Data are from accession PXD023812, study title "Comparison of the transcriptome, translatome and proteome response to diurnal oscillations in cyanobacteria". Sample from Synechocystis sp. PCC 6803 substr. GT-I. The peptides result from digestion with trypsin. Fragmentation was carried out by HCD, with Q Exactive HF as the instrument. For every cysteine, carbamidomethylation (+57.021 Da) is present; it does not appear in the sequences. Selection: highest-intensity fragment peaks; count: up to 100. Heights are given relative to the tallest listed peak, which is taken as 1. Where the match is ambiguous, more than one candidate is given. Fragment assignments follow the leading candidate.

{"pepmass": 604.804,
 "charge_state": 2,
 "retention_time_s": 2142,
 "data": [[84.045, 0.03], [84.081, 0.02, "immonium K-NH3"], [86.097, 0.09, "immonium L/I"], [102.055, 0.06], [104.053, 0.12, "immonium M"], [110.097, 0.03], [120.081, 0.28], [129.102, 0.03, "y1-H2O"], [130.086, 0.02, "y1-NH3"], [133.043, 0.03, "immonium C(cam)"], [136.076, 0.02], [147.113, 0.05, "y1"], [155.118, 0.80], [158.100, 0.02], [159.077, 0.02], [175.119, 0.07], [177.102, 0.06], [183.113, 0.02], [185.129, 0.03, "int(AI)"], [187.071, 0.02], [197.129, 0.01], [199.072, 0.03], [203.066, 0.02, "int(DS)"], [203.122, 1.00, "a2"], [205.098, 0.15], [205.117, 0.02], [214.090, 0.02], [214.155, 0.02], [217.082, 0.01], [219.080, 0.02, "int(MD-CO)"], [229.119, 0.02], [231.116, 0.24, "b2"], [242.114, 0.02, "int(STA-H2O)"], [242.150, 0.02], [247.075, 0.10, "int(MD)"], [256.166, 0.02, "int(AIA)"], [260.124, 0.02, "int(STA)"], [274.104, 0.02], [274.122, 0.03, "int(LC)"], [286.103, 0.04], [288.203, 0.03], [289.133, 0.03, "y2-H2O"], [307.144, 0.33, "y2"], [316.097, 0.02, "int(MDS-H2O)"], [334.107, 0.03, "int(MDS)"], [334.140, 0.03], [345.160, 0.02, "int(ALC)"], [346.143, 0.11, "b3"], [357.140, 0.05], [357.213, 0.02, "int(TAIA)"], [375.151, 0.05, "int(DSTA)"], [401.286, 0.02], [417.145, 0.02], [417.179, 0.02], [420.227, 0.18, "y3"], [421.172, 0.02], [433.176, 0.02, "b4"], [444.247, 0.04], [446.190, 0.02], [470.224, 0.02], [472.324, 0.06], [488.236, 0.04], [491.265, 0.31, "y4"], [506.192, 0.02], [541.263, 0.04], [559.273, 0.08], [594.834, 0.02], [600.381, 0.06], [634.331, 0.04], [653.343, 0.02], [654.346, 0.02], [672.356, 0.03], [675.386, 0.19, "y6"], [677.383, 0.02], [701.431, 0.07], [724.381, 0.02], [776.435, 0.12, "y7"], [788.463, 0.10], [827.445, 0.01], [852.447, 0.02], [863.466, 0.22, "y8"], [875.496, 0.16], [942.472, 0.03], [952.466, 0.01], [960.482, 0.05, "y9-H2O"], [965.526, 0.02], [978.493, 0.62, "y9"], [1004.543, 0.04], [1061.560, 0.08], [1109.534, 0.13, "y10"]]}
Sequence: VMDSTAIALCK, probability 99%
Mods: only the fixed ones
Formula: C50H89N13O17S2
Calculated mass: 1207.5941 Da
Explained intensity: 59%
Bonds covered: 9 of 10
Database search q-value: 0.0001
Protein match: Uridylate kinase (pyrH, P74457)
Position in protein: 213-223
Neutral mass: 1207.593 Da
Probably co-isolated: FGESSTQALIR, 2+, precursor 604.82. Ions: 175.119 = y1 | 205.098 = b2 | 288.203 = y2 | 334.140 = b3 | 401.286 = y3 | 421.172 = b4 | 472.324 = y4 | 600.381 = y5 | 701.431 = y6 | 788.463 = y7 | 875.496 = y8 | 1004.543 = y9 | 1061.560 = y10